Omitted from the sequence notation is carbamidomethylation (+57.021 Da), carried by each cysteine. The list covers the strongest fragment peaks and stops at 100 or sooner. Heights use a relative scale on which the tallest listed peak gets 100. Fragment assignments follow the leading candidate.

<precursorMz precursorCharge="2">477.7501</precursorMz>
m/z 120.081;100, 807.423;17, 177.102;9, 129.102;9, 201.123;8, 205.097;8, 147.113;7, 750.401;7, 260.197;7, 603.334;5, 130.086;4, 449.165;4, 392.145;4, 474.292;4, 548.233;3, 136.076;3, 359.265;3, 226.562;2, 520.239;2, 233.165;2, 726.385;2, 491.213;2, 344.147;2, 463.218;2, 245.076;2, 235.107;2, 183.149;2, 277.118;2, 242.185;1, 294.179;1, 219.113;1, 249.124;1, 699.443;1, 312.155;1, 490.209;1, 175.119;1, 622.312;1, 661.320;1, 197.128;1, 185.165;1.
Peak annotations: 120.081 [imm F], 807.423 [y7], 177.102 [a2], 129.102 [y1-H2O], 205.097 [b2], 147.113 [y1], 750.401 [y6], 260.197 [y2], 603.334 [y5], 130.086 [y1-NH3], 449.165 [internal GFED], 392.145 [internal FED], 474.292 [y4], 359.265 [y3], 491.213 [internal FEDV], 344.147 [internal EDV], 245.076 [internal ED], 277.118 [internal FE], 242.185 [y2-H2O], 249.124 [internal FE-CO]
Best hit: FGFEDVLK (prob. 0.99)
PTMs: none | Chemical formula: C46H67N9O13 | Calculated mass: 953.4858 Da | Intensity explained: 83% | Cleavages seen: 7 of 7 | From protein: Formate hydrogenlyase subunit 3/multisubunit Na+/H+ antiporter, MnhD subunit (Ferpe_2015, H9UEW9) | Protein positions: 53-60

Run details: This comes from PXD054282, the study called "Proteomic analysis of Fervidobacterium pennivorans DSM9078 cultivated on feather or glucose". This one is from Fervidobacterium pennivorans DSM 9078. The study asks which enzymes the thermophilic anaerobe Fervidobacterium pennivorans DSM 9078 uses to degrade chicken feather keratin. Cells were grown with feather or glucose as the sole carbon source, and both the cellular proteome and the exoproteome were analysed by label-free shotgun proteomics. Sample details: strain: DSM 9078; genome: CP003260. Digested with trypsin. Instrument = Orbitrap Exploris 480.